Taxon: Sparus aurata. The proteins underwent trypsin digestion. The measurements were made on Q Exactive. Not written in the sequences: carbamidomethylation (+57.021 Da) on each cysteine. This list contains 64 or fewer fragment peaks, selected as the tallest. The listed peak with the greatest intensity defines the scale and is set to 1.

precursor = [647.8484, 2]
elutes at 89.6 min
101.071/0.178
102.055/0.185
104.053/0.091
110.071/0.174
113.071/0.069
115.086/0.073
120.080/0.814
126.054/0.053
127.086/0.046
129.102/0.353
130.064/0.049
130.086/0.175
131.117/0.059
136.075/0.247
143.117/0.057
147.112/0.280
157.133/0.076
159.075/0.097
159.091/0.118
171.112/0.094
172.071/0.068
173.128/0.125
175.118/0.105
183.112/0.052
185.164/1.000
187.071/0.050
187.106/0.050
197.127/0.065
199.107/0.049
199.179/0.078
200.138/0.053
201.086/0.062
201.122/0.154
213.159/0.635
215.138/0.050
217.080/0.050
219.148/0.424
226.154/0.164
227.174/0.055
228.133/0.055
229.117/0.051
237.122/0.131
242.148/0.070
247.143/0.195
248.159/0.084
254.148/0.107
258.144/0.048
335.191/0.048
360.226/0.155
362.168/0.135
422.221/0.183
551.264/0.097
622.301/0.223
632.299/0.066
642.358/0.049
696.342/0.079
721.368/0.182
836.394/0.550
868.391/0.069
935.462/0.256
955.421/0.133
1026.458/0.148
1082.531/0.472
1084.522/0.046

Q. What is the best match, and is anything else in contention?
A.
  LVFVDVAESSTK | 0.99

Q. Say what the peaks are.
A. {"y1": 147.11, "y2": 248.16, "y3": 335.19, "y4": 422.22, "y5": 551.26, "y6": 622.30, "y7": 721.37, "y8": 836.39, "y9": 935.46, "y10": 1082.53, "b2": 213.16, "b3": 360.23, "y1-H2O": 129.10, "y1-NH3": 130.09, "a2": 185.16, "int VA-CO": 143.12, "int VA": 171.11, "int AE": 201.09, "int ES": 217.08, "int VF-CO": 219.15, "int VF": 247.14, "int FVD": 362.17, "imm E": 102.06, "imm F": 120.08}

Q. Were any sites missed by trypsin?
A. None.